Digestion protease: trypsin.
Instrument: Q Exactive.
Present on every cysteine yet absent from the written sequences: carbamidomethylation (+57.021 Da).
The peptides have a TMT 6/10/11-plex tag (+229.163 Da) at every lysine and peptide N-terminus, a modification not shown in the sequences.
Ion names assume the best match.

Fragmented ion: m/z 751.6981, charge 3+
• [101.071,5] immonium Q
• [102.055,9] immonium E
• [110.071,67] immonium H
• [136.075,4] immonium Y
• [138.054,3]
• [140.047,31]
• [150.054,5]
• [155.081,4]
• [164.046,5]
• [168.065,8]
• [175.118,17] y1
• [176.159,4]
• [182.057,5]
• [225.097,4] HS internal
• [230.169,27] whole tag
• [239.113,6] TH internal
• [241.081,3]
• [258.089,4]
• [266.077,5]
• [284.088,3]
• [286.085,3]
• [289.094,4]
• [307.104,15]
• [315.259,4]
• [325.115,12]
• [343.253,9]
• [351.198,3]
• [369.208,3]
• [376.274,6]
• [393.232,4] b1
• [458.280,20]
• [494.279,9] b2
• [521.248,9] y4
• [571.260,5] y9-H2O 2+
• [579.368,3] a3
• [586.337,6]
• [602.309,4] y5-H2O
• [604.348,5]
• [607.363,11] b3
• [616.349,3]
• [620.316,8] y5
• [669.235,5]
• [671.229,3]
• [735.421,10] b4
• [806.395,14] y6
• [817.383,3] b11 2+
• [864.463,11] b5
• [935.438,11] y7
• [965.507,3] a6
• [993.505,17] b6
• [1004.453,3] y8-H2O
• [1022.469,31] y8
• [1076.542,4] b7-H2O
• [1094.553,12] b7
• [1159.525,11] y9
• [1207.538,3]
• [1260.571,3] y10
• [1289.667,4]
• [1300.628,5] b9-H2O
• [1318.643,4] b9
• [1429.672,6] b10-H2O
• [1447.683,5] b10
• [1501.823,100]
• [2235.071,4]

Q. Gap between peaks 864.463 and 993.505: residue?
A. A difference of 129.042 is observed; it matches glutamate (E), residue mass 129.043.

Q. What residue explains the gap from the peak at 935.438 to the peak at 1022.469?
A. The difference is 87.031, which corresponds to serine (S), residue mass 87.032.

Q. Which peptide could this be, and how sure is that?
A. YTIQEETHSEWVSCVR - 99%